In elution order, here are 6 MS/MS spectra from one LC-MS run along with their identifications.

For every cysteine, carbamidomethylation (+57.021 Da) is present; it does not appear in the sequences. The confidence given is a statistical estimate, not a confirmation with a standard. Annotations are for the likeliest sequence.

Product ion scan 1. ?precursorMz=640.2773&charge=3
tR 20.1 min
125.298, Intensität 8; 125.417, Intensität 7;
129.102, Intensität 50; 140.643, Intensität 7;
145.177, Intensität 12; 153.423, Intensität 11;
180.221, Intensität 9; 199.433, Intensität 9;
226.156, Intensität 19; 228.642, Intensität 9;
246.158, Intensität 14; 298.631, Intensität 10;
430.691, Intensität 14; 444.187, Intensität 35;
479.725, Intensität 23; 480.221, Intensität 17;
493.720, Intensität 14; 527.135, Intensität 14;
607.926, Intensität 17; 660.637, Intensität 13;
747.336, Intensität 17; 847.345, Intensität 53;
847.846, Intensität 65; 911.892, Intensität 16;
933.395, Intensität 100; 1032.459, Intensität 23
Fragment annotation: 933.40 (y8); 847.85 (y14^2+ isotope); 847.35 (y14^2+); 444.19 (b7^2+); 1032.46 (y9); 226.16 (b2); 747.34 (y6); 607.93 (y15^3+); 493.72 (b8^2+); 246.16 (y2)
Peptide call: PKCGFCHVGEEENEAR
P(correct): 90%

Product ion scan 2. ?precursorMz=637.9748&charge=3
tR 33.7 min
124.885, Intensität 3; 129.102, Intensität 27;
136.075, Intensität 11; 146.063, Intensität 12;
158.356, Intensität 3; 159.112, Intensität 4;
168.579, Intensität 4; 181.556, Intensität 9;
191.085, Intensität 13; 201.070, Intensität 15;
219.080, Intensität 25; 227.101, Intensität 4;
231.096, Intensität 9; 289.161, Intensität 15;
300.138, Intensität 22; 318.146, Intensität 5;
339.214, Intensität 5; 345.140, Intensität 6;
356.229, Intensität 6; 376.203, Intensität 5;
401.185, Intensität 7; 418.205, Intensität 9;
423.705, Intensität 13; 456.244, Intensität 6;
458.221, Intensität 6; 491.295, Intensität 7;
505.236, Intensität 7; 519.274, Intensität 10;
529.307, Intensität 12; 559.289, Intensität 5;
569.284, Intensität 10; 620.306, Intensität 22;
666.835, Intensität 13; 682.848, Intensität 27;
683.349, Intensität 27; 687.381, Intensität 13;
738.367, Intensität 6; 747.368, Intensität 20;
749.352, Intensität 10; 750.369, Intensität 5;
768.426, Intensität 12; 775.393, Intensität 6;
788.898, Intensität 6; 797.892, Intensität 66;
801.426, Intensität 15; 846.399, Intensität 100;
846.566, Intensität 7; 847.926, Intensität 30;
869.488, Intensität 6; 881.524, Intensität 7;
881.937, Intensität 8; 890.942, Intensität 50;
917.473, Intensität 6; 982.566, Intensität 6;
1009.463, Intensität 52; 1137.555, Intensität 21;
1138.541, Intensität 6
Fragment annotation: 846.40 (y8); 797.89 (y15^2+); 1009.46 (y9); 890.94 (y17^2+); 683.35 (y13^2+ isotope); 682.85 (y13^2+); 219.08 (b2); 300.14 (b3-18); 620.31 (y6); 1137.56 (y10); 747.37 (y14^2+); 289.16 (y3); 201.07 (b2-18); 191.09 (a2); 423.71 (y8^2+); 136.08 (imm. Y); 569.28 (y10^2+); 749.35 (y7); 231.10 (int TE); 418.21 (y4); 881.94 (y17-18^2+); 505.24 (y9^2+); 401.19 (b4-18); 788.90 (y15-18^2+); 345.14 (int TEGG); 356.23 (int GGIK); 738.37 (y14-18^2+); 318.15 (b3); 227.10 (int PE)
Peptide call: MSVTEGGIKYPETTEGGR
P(correct): 99%

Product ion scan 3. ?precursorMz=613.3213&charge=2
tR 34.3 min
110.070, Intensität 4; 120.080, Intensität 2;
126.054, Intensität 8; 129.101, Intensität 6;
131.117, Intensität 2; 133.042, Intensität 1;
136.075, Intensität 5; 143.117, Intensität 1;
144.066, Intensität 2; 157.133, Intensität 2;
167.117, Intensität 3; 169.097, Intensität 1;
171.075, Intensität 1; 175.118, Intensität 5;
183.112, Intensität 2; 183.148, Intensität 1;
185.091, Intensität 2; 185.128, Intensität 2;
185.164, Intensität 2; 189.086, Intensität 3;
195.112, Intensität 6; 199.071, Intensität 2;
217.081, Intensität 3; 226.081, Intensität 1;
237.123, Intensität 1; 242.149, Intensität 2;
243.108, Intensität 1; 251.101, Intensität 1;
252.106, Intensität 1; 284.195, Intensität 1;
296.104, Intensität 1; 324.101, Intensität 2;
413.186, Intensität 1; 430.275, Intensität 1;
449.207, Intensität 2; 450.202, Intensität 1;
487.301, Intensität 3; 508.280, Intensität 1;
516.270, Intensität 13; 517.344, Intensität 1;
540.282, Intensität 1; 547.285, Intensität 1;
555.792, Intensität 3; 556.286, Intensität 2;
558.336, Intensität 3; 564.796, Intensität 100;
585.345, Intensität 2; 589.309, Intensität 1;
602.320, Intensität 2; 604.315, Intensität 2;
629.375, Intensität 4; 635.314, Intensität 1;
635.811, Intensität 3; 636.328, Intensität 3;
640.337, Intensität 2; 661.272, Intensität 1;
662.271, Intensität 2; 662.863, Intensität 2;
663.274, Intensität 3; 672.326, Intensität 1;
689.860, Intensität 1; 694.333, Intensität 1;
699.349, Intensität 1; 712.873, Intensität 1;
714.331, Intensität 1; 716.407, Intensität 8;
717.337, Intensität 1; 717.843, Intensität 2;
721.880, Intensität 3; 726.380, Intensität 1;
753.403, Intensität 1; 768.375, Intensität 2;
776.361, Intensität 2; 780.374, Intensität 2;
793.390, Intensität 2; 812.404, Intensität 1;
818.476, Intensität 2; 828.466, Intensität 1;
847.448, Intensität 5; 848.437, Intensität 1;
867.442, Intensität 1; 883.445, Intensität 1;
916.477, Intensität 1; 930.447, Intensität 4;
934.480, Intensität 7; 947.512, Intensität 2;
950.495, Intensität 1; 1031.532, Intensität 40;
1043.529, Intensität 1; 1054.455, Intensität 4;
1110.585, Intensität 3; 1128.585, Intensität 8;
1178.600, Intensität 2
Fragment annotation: 564.80 (y12^2+); 1031.53 (y11); 516.27 (y11^2+); 1128.59 (y12); 716.41 (y8); 934.48 (y10); 195.11 (b2); 847.45 (y9); 175.12 (y1); 629.38 (y7); 558.34 (y6); 167.12 (a2); 1110.59 (y12-18); 555.79 (y12-18^2+); 487.30 (y5); 185.09 (int PS); 242.15 (int AGL); 185.13 (int LA); 556.29 (y12-17^2+); 604.32 (p-18^2+); 157.13 (int LA-28); 430.28 (y4); 916.48 (y10-18); 413.19 (int PPSM)
Peptide call: PPPSMSAAGLAAR
P(correct): 99%

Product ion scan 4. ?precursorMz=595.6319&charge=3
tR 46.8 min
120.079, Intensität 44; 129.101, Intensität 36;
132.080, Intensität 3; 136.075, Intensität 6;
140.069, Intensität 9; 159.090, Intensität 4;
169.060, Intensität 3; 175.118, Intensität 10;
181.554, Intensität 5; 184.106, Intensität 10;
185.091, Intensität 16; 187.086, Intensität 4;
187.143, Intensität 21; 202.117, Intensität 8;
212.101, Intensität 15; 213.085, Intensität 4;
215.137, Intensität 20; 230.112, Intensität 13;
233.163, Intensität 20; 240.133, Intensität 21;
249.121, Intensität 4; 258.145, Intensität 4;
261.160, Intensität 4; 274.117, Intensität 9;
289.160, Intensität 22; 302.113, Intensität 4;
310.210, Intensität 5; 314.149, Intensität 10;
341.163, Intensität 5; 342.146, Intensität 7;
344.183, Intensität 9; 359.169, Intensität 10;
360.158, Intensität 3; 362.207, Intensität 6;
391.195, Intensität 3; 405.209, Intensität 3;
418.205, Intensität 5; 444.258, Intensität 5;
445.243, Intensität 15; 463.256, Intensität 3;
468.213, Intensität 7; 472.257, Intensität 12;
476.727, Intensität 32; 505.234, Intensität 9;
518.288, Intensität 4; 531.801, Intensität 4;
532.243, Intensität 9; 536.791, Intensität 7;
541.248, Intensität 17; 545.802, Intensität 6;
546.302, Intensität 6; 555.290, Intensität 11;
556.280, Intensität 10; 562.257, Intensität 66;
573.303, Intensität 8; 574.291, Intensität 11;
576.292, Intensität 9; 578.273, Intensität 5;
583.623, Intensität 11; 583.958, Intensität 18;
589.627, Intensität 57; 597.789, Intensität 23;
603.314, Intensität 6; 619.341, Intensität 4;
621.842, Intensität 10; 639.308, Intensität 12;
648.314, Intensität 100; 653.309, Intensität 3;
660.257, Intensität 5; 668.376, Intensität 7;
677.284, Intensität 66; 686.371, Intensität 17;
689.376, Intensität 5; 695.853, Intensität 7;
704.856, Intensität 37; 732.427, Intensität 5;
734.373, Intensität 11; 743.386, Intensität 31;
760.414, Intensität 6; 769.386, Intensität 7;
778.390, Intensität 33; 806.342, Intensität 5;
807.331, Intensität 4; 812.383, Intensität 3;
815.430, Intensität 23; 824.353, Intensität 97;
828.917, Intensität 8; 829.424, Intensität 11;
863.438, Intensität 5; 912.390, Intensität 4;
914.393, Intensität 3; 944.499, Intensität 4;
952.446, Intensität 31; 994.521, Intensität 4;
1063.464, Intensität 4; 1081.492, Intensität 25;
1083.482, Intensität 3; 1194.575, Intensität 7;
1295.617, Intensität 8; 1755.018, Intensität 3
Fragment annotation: 648.31 (y11^2+); 824.35 (y7); 562.26 (y5); 677.28 (y6); 589.63 (p-18^3+); 120.08 (imm. F); 704.86 (y12^2+); 778.39 (y13^2+); 476.73 (y8^2+); 952.45 (y8); 1081.49 (y9); 597.79 (y10^2+); 815.43 (b7-18); 289.16 (y2); 187.14 (int IT-28); 240.13 (int EK-18); 233.16 (int FI-28); 215.14 (int IT); 541.25 (y9^2+); 212.10 (b2-18); 230.11 (b2); 639.31 (y11-18^2+); 472.26 (b4-18); 829.42 (y14^2+ isotope); 574.29 (b5-17); 359.17 (b3-18); 175.12 (y1); 505.23 (y4); 532.24 (y9-18^2+); 344.18 (int TLE); 202.12 (a2); 1295.62 (y11); 828.92 (y14^2+); 573.30 (b5-18); 695.85 (y12-18^2+); 1194.58 (y10); 769.39 (y13-18^2+); 468.21 (y8-17^2+); 546.30 (b9-18^2+ isotope); 362.21 (int TFI); 545.80 (b9-18^2+); 603.31 (b10-18^2+); 418.21 (y3); 806.34 (y7-18); 660.26 (y6-17); 249.12 (int TF); 258.15 (int EK); 213.09 (b2-17); 261.16 (int FI); 807.33 (y7-17); 944.50 (b8-17); 391.20 (int KFD); 463.26 (int TFIT); 360.16 (b3-17)
Peptide call: QTFITLEKFDGSENR
P(correct): 99%

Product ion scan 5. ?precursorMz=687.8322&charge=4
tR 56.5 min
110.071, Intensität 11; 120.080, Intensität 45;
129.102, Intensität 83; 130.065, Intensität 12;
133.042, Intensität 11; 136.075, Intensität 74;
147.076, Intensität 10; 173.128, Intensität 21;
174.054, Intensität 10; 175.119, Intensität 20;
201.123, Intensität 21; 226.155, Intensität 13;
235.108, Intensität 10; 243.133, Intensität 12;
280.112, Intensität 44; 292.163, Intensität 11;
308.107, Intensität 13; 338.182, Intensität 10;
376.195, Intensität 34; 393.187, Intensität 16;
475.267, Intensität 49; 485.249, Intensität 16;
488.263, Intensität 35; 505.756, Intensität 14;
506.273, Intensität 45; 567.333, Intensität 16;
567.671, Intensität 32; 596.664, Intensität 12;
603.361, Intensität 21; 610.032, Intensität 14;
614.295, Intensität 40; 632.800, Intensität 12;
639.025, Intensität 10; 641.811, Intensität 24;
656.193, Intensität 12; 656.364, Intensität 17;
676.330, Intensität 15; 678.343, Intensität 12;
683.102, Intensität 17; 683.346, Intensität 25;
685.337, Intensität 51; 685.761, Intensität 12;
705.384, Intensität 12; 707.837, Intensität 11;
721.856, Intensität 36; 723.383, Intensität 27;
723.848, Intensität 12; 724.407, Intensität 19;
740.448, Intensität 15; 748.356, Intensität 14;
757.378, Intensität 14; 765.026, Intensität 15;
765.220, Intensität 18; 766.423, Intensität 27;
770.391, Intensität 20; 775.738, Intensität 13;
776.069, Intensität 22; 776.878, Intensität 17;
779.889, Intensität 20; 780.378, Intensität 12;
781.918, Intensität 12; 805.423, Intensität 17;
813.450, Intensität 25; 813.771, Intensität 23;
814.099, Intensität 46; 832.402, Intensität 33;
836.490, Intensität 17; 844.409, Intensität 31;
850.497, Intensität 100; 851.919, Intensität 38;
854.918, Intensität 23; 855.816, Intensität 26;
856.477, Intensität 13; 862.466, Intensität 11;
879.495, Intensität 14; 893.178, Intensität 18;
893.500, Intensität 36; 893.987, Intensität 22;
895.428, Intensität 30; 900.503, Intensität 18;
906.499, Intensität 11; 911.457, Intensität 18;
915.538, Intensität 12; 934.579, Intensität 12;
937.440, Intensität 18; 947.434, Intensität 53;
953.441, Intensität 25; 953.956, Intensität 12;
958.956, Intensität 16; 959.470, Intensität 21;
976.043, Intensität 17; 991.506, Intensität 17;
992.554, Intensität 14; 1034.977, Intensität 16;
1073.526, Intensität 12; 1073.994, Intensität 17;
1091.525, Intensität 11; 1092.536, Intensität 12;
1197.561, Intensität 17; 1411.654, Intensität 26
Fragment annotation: 136.08 (imm. Y); 947.43 (y7); 685.34 (y5); 506.27 (b5); 120.08 (imm. F); 614.30 (y4); 851.92 (b16^2+); 721.86 (b14^2+); 488.26 (b5-18); 832.40 (y6); 175.12 (y1); 770.39 (b15^2+); 1197.56 (b12-17); 958.96 (b18^2+); 393.19 (b4); 485.25 (y3); 748.36 (y19^3+); 243.13 (y3^2+); 110.07 (imm. H); 338.18 (y2)
Peptide call: PAHSLPPGEDGRVEPYVDFAEFYR
P(correct): 99%

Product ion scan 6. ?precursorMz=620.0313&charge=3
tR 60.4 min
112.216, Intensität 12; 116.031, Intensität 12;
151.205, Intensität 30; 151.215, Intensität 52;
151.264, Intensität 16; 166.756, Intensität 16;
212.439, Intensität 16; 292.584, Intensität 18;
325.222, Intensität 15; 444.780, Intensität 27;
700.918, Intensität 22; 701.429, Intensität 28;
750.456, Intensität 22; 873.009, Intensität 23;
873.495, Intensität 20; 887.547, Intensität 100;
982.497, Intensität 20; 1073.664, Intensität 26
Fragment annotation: 887.55 (y8); 1073.66 (y10); 873.01 (y17^2+); 700.92 (y13^2+); 750.46 (y14^2+)
Peptide call: LGSTVVDLSVPGKFGIIR
P(correct): 90%

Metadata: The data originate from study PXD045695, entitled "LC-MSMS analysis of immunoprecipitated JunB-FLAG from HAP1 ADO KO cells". Species: Homo sapiens. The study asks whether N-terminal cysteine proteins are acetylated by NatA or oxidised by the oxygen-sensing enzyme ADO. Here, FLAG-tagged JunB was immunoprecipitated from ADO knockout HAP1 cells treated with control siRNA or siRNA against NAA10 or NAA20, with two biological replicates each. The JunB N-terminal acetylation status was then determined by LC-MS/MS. Sample conditions: strain: HAP1; material: cells; genotype: ADO knockout, transfected with JUNB-FLAG plasmid; health: chronic myelogenous leukemia derived cell line; treatment: non-targeting control siRNA; dose: 25 nM siRNA; medium: IMDM; extract: JUNB-FLAG immunoprecipitation (Flag-Trap), Arg-C digest. Peptides were fragmented with HCD and the spectra were recorded on Orbitrap Eclipse.